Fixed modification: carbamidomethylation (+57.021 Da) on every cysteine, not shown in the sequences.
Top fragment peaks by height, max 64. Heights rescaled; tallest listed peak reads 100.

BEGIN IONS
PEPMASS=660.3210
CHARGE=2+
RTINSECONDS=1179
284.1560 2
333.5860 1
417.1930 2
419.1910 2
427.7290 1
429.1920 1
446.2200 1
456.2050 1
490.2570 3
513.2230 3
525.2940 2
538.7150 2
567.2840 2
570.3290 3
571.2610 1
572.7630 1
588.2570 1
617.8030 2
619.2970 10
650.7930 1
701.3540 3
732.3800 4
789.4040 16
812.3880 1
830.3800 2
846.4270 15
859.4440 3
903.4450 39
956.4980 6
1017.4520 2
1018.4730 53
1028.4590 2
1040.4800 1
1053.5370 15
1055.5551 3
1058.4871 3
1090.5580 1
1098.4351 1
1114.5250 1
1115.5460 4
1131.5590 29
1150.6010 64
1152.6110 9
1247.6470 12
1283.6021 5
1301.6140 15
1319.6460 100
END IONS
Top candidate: STIDGGGLEEVSR (confidence 99%)
PTMs: none; Chemical formula: C53H90N16O23; Monoisotopic mass: 1318.6365 Da; Matched intensity: 41%; Bonds covered: 9 of 12; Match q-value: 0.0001; Protein match: Phospholipid/glycerol acyltransferase domain-containing protein (PDIGIT_LOCUS3651, A0A9W4U6C2); Position in protein: 710-722; Species: Periconia digitata; Termini: one end was not made by the enzyme
Assigned peaks: y4 490.2570 | y5 +E 619.2970 | y6 +L 732.3800 | y7 +G 789.4040 | y8 +G 846.4270 | y9 +G 903.4450 | y10 +D 1018.4730 | y11 +I 1131.5590 | b4 417.1930 | b7 +GGG 588.2570 | b9 +LE 830.3800 | b11 +EV 1058.4871 | y11-NH3 1114.5250 | b3-H2O 284.1560 | b5-H2O 456.2050 | b6-H2O 513.2230 | b11-H2O 1040.4800 | internal GLEE 429.1920

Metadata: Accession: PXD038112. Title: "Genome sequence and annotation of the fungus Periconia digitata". The material is from Periconia digitata. Sample details: strain: Y3 (CNCM I-4278); material: mycelium. Peptides were generated by digestion with trypsin. These spectra were measured on timsTOF Pro.